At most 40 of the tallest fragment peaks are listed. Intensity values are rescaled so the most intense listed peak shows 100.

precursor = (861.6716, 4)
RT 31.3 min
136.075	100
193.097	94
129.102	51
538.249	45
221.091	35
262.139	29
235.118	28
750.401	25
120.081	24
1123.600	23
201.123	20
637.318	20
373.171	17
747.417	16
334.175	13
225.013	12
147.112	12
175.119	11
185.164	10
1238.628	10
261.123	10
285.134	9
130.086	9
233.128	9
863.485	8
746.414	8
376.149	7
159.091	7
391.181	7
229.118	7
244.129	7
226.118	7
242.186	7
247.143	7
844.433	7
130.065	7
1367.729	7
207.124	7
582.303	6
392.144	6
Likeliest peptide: GYLSPHFVTNQDTM(+15.99)EVELKDPYILVFEDK, probable
Mods: oxidation on M14
Precursor error: -2.0 ppm
Backbone bonds with an ion: 11 of 28
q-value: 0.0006
Residues whose order the peaks leave open: G1-Y2, S4-K19, P21-Y22
Explained peaks:
imm F 120.081
y1-H2O 129.102
y1-NH3 130.086
imm Y 136.075
y1 147.112
a2 193.097
LS internal 201.123
PH-CO internal 207.124
b2 221.091
EV internal 229.118
PY-CO internal 233.128
PH internal 235.118
LK internal 242.186
y2-H2O 244.129
FV internal 247.143
PY internal 261.123
y2 262.139
HF internal 285.134
b3 334.175
y3-H2O 373.171
DPY internal 376.149
y3 391.181
FED internal 392.144
y4 538.249
PHFVT internal 582.303
y5 637.318
y6 750.401
y7 863.485
y9 1123.600
y10 1238.628

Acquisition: The study covers Candidatus Kuenenia stuttgartensis and Candidatus Brocadia sapporoensis. Experimental condition: material: enrichment culture biomass. Proteins were digested with trypsin. These are HCD spectra acquired on Q Exactive.